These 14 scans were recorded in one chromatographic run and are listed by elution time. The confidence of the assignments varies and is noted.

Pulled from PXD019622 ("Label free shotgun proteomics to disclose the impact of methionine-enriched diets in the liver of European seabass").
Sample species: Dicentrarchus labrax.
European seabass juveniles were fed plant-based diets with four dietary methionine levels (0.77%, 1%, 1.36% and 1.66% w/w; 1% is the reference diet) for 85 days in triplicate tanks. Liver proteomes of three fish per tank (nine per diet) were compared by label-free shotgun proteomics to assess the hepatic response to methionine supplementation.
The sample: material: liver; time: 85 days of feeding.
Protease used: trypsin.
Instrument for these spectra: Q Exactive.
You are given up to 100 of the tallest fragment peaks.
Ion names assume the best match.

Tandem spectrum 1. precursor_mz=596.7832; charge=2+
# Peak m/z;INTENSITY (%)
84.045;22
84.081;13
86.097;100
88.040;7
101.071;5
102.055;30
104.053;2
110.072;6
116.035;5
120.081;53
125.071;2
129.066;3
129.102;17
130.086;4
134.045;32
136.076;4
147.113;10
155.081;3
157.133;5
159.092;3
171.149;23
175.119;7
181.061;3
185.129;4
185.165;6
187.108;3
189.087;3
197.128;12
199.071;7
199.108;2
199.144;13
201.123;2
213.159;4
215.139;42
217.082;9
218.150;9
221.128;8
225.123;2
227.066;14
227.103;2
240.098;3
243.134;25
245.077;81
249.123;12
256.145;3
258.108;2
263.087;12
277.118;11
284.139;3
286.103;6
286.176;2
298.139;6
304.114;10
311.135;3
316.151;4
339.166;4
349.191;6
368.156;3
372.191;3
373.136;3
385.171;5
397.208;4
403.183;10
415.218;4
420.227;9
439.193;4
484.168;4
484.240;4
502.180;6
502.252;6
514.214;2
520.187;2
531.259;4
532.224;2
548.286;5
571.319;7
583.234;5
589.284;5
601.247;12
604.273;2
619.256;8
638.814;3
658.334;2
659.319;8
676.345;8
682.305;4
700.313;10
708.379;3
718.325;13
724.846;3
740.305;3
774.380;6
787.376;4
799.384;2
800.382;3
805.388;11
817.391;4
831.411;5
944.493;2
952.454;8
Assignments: -
Rank 1: no peptide assigned

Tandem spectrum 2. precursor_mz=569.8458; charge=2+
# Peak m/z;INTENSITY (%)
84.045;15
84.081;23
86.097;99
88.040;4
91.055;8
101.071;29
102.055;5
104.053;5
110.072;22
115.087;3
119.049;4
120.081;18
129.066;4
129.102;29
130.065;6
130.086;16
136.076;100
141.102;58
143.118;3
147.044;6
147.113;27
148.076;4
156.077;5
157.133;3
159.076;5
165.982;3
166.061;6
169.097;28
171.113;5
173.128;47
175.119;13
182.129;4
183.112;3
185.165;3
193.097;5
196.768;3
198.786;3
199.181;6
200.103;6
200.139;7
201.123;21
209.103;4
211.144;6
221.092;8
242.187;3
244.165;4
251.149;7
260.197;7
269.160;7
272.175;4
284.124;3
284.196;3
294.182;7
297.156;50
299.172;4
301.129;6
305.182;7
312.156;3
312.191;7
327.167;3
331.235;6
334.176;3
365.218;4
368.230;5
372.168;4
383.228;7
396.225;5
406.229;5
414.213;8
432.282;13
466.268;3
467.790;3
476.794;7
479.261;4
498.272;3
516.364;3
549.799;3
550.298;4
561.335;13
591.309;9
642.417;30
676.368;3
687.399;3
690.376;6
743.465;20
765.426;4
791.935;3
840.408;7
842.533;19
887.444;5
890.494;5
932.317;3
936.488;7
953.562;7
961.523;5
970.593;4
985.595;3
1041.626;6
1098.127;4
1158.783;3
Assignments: -
Rank 1: no peptide assigned

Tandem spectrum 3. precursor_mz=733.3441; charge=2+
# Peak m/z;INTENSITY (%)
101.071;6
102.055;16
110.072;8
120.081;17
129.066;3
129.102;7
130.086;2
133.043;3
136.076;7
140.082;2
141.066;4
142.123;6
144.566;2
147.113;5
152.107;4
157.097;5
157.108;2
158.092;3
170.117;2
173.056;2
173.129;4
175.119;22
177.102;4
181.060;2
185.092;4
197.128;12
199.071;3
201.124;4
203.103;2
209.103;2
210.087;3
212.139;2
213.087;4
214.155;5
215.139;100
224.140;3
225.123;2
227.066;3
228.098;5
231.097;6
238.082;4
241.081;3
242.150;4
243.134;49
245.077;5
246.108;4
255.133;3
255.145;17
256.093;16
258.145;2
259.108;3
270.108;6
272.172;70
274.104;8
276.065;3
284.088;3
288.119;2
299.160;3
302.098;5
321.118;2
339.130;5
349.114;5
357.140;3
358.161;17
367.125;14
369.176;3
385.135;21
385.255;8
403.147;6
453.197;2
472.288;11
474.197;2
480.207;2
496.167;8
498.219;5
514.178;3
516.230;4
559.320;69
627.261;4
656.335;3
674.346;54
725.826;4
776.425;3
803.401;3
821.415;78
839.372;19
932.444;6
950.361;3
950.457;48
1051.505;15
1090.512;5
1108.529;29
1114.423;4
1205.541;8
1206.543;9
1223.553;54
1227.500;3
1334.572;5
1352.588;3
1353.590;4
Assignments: -
Rank 1: no confident match

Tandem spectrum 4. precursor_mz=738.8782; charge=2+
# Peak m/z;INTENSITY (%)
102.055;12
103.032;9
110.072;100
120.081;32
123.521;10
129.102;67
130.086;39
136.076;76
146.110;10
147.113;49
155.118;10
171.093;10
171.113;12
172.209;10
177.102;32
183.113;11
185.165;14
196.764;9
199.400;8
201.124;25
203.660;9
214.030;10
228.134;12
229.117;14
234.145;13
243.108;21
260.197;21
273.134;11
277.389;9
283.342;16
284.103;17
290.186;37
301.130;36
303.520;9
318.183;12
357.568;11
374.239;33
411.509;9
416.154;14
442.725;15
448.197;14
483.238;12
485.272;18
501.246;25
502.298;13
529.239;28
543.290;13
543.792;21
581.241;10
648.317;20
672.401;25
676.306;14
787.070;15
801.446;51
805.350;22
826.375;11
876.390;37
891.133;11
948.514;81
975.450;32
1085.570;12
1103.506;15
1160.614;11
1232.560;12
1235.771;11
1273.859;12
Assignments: -
Rank 1: no peptide assigned

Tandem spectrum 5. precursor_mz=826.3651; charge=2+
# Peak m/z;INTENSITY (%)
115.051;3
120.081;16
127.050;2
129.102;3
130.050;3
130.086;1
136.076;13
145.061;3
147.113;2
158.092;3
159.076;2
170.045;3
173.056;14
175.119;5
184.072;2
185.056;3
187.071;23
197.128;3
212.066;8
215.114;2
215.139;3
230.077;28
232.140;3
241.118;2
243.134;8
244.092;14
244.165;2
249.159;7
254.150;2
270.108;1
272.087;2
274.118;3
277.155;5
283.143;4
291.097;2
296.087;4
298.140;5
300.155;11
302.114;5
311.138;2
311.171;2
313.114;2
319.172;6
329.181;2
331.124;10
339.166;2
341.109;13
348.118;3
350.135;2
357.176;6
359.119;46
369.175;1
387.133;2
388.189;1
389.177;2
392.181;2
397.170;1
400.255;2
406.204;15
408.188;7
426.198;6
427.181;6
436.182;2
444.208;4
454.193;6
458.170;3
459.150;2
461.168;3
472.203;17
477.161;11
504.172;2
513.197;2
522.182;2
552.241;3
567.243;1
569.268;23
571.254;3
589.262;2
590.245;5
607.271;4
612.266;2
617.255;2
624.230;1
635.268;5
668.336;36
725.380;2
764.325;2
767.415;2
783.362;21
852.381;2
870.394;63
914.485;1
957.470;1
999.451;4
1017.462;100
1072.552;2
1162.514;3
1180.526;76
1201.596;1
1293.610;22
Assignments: -
Rank 1: unidentified

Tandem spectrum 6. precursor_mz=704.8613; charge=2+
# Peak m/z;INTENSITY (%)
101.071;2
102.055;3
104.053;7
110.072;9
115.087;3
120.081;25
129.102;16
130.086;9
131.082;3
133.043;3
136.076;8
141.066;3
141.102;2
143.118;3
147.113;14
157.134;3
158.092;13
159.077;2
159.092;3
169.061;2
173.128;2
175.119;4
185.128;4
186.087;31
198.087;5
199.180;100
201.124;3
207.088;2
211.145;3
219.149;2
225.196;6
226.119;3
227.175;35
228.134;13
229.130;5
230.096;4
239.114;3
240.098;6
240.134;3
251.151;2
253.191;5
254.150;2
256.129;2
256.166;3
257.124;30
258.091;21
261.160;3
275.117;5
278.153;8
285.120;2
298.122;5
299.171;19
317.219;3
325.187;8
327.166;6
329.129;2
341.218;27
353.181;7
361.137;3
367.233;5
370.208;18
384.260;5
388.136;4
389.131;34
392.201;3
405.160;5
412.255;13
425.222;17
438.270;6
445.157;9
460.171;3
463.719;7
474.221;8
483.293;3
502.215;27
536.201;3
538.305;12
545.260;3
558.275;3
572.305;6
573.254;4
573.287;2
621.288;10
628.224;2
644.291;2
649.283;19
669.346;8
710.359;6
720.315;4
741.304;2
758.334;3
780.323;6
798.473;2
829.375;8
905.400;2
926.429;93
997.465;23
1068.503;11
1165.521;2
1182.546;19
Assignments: -
Rank 1: no reliable match

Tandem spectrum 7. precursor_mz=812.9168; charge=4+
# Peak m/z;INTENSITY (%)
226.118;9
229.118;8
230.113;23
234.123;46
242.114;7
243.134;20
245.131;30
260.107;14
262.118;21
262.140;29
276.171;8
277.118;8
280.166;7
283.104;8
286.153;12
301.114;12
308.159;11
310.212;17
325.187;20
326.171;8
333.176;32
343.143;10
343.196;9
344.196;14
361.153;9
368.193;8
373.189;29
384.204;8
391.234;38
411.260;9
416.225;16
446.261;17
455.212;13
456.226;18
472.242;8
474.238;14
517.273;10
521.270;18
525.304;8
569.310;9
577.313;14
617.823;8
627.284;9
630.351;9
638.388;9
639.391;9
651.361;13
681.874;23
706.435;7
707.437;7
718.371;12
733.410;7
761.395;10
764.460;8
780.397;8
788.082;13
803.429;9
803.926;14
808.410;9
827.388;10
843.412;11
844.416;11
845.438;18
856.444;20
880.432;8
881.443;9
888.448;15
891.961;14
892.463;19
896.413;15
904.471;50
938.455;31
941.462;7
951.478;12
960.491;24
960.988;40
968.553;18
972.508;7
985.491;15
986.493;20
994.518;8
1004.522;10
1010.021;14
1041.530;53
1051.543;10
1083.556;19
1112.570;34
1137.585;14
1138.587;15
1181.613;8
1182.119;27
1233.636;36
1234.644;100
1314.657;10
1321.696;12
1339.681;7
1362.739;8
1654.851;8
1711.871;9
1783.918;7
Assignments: -
Rank 1: unassigned

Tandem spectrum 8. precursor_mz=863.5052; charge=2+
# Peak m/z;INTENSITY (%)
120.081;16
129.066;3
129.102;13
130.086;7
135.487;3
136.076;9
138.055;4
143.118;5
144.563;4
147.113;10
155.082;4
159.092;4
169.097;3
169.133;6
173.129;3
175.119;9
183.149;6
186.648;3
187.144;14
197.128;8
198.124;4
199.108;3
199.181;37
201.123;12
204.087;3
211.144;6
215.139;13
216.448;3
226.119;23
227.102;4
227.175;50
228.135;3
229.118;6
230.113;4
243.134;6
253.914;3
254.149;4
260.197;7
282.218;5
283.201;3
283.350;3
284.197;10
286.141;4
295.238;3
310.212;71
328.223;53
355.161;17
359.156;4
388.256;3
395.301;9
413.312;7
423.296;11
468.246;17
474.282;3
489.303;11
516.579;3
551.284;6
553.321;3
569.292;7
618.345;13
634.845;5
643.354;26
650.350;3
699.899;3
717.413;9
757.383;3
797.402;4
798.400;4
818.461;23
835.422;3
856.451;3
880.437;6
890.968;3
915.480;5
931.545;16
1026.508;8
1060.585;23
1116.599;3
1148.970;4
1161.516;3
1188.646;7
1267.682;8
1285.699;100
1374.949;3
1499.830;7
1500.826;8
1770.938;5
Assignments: -
Rank 1: unassigned

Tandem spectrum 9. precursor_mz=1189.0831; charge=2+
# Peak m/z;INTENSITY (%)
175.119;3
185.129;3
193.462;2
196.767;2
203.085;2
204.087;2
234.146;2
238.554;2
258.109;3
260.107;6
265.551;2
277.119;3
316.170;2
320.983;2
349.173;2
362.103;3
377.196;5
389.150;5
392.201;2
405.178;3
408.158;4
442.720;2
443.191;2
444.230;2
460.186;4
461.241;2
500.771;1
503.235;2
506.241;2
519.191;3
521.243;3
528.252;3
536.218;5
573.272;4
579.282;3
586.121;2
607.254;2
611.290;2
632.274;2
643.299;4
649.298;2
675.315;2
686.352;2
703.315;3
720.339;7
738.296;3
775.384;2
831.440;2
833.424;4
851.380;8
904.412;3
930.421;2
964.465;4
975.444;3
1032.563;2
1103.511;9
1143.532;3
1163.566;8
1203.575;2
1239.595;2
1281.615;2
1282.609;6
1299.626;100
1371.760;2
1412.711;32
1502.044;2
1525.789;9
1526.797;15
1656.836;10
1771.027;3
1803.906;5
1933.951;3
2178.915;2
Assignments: -
Rank 1: unidentified

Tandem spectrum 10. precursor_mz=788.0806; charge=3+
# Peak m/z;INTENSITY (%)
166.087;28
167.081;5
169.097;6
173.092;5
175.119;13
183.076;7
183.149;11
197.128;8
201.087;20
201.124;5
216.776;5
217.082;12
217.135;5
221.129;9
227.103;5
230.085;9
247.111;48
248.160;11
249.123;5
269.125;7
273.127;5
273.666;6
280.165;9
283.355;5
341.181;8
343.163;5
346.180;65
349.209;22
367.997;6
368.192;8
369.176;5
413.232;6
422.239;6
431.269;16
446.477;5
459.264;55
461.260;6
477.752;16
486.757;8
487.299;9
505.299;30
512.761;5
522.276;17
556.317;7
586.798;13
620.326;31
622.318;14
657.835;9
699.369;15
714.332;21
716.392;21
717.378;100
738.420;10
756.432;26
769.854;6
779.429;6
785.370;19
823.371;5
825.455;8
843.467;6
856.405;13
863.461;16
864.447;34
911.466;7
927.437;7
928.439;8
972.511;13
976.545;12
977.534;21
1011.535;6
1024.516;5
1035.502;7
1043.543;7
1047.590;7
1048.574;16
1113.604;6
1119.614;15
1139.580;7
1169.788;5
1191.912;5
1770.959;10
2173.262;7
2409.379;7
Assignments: -
Rank 1: unknown

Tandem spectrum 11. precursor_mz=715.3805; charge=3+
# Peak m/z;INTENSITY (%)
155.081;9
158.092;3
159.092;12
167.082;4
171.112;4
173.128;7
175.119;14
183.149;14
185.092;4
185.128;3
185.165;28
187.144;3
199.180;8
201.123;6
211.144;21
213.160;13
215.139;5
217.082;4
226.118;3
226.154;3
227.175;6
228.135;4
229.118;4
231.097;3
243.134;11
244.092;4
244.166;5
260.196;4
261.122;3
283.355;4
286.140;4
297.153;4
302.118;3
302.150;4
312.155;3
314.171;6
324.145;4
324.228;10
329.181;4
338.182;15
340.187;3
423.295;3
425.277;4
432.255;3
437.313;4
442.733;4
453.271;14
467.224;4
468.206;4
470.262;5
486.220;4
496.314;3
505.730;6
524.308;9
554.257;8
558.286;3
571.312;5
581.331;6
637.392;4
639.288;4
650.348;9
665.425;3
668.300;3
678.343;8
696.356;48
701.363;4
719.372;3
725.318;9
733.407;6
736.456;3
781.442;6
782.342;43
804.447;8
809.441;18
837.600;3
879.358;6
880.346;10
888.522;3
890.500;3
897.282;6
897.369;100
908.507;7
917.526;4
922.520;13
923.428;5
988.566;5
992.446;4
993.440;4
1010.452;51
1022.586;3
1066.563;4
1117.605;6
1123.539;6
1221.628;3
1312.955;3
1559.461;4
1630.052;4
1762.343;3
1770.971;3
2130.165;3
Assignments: -
Rank 1: unidentified

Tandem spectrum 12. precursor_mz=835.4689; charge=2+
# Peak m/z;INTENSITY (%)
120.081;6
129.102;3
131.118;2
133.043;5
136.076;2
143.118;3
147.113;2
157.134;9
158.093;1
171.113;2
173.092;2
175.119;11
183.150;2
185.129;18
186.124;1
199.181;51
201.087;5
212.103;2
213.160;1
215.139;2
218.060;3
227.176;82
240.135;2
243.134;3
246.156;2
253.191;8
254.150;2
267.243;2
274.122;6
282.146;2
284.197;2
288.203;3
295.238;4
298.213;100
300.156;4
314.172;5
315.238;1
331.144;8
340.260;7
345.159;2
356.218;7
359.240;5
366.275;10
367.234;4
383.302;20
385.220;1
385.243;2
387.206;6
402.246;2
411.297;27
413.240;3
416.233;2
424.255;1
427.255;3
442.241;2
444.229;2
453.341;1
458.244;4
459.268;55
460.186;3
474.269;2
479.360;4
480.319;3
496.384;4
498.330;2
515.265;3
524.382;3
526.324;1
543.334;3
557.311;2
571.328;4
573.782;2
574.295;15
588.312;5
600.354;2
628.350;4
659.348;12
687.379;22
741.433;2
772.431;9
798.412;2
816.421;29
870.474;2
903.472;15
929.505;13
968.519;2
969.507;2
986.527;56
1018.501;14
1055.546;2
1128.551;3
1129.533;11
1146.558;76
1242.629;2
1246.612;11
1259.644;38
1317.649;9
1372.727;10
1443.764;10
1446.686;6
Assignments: -
Rank 1: not identified

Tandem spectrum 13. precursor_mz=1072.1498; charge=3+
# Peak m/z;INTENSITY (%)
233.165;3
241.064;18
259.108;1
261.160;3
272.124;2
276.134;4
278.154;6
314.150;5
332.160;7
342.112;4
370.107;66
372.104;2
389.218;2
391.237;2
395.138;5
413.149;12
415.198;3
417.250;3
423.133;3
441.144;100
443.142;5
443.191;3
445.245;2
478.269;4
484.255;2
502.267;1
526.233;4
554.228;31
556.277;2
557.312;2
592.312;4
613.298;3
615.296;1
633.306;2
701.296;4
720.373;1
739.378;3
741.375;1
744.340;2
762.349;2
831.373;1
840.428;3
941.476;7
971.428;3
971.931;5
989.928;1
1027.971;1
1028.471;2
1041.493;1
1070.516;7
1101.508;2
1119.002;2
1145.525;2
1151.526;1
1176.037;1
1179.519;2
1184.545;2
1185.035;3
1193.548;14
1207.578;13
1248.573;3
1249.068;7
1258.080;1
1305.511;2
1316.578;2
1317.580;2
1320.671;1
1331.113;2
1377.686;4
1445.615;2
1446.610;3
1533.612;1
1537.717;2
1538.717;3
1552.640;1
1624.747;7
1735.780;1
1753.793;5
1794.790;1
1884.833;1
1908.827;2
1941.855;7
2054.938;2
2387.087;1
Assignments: -
Rank 1: no peptide assigned

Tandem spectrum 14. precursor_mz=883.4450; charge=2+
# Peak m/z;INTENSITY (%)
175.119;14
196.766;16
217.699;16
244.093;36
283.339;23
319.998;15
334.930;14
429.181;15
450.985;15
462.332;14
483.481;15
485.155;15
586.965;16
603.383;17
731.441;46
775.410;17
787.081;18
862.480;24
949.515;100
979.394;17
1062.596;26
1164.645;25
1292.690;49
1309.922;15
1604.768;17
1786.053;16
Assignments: -
Rank 1: none found